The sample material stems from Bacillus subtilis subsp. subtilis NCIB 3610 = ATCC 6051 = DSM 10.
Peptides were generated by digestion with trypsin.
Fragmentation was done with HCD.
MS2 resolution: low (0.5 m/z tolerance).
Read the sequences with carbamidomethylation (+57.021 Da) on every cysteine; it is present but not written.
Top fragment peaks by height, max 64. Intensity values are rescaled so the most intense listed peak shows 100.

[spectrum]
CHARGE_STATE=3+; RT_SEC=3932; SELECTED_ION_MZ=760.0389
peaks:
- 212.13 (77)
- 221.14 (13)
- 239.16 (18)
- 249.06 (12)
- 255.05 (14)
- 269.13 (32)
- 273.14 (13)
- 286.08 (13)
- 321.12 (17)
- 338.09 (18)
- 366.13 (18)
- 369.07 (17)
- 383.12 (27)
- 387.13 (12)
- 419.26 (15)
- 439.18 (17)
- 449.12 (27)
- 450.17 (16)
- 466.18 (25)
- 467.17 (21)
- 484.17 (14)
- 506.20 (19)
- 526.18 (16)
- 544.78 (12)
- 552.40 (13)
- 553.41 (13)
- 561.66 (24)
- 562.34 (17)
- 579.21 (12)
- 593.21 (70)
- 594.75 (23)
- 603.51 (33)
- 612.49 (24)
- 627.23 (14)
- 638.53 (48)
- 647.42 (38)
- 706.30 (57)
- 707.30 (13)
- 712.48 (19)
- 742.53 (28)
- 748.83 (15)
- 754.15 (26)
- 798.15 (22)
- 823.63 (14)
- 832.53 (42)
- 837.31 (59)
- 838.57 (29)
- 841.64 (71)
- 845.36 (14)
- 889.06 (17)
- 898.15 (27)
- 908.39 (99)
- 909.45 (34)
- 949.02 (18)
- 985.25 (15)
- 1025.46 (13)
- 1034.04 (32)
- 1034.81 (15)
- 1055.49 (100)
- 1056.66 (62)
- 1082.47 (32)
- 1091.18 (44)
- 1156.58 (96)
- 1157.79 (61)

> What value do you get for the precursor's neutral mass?
Result 2277.095 Da; calc: (m/z − 1.00728) × 3.

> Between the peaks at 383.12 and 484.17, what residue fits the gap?
Observed 101.05, residue mass 101.05, matched to threonine (T).

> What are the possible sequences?
PNGNTISTAEHTFAMISSLMR (high)

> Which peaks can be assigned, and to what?
419.26 y3; 506.20 y4; 593.21 y5; 706.30 y6; 837.31 y7; 908.39 y8; 1055.49 y9; 1156.58 y10; 647.42 y11(2+); 798.15 y14(2+); 841.64 y15(2+); 898.15 y16(2+); 1034.04 y19(2+); 1091.18 y20(2+); 212.13 b2; 269.13 b3; 383.12 b4; 484.17 b5; 612.49 b12(2+); 889.06 y16-18(2+); 366.13 b4-17; 466.18 b5-18; 561.66 b11(2+) or y15(3+); 579.21 b6-18 or y10(2+); 754.15 prec-18(3+); 707.30 y6 isotope; 909.45 y8 isotope; 1056.66 y9 isotope

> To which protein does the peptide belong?
D-3-phosphoglycerate dehydrogenase (serA, P35136), residues 92 to 112.

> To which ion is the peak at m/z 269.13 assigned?
mz=269.13; ion=b3; description=the first 3 residues (PNG), charge 1+

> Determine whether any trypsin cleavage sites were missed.
No, none.